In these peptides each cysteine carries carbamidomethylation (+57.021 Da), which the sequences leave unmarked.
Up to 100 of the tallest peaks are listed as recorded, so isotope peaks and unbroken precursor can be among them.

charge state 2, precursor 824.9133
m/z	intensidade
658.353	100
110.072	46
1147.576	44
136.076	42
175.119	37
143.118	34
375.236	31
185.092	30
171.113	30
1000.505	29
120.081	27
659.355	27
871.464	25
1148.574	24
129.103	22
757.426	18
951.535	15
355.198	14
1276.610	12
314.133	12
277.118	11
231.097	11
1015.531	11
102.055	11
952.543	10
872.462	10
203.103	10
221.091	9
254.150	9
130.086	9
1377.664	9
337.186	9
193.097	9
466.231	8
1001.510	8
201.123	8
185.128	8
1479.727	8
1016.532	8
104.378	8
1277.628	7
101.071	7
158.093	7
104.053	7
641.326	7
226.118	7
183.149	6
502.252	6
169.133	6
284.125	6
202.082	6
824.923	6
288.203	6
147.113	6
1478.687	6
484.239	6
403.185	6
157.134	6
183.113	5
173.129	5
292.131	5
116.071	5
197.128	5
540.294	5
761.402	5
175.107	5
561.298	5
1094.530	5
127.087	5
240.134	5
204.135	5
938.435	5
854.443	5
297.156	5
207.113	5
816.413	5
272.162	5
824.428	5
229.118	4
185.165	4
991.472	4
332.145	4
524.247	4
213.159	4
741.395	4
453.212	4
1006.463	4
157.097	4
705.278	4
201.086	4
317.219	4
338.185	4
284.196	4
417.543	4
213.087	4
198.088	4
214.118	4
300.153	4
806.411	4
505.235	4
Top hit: AVTTEFENVPADSLR (99%)
Modifications: none | Monoisotopic mass: 1647.8104 Da | Precursor error: +1.0 ppm | Share of listed intensity explained: 61% | Order not shown by the fragments: A1-V2, A11-D12
Interpreted peaks:
- 175.119: y(1)
- 288.203: y(2)
- 375.236: y(3)
- 561.298: y(5)
- 658.353: y(6)
- 757.426: y(7)
- 871.464: y(8)
- 1000.505: y(9)
- 1147.576: y(10)
- 1276.610: y(11)
- 1377.664: y(12)
- 171.113: b(2)
- 272.162: b(3)
- 502.252: b(5)
- 991.472: b(9)
- 158.093: y(1)-17
- 641.326: y(6)-17
- 854.443: y(8)-17
- 254.150: b(3)-18
- 355.198: b(4)-18
- 484.239: b(5)-18
- 143.118: a(2)
- 169.133: internal VP-28
- 173.129: internal VT-28
- 175.107: internal TT-28
- 183.113: internal VT-18
- 185.092: internal TT-18
- 197.128: internal VP
- 201.123: internal VT
- 203.103: internal TT
- 213.087: internal TE-18
- 214.118: internal NV
- 231.097: internal TE
- 277.118: internal EF
- 284.125: internal PAD
- 314.133: internal TTE-18
- 332.145: internal TTE
- 102.055: E immonium
- 120.081: F immonium
- 659.355: y(6) M+1
- 872.462: y(8) M+1
- 1001.510: y(9) M+1
- 1148.574: y(10) M+1

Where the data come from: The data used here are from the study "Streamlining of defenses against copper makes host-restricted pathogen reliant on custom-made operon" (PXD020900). The sample is from Bordetella bronchiseptica. Recorded for this sample: material: cells; medium: Stainer-Scholte medium. Protease for the digest: trypsin. The data come from Q Exactive.